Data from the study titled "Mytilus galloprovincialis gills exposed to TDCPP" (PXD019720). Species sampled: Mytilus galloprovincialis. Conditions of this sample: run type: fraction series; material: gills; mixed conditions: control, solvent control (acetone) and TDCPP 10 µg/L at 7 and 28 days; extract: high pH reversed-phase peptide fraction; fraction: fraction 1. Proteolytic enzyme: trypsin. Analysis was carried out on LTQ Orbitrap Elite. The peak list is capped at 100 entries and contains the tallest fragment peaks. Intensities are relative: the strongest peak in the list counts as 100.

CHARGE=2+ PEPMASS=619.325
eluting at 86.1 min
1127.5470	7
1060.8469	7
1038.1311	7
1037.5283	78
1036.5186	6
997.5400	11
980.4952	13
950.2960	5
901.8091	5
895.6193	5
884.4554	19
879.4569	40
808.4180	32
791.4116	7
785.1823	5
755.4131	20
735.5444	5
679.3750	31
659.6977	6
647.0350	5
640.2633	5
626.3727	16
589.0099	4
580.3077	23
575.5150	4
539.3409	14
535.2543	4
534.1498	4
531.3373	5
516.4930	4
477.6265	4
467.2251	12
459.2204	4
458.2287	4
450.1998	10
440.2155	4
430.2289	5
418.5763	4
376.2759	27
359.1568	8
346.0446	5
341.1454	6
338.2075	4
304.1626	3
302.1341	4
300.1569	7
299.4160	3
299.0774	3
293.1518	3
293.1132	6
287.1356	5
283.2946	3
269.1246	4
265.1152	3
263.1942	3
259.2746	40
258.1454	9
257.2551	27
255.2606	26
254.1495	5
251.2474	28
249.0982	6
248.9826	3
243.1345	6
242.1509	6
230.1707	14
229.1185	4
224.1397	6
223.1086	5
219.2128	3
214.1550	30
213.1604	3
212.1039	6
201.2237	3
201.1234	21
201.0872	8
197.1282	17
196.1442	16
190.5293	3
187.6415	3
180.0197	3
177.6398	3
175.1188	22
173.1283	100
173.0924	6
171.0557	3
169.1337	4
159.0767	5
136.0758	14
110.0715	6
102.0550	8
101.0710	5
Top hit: SLGTAEVIYER, 0.99
Mods: none
Monoisotopic mass: 1236.6350 Da
Share of listed intensity explained: 47%
From protein: THO complex subunit 4 (MGAL_10B069846, A0A8B6CH34)
Order not fixed by the main ion series: S1-L2
Matched peaks: imm. E 102.06 | imm. Y 136.08 | int(GT) 159.08 | int(TA) 173.09 | a2 173.13 | y1 175.12 | int(AE) 201.09 | b2 201.12 | int(VI) 213.16 | int(EV) 229.12 | b3 258.15 | y2-NH3 287.14 | int(YE) 293.11 | int(AEV) 300.16 | int(TAE) 302.13 | y2 304.16 | int(GTAE) 359.16 | b5 430.23 | y3-NH3 450.20 | y3 467.23 | y4 580.31 | y5 679.38 | y6 808.42 | y7 879.46 | y8 980.50 | y9 1037.53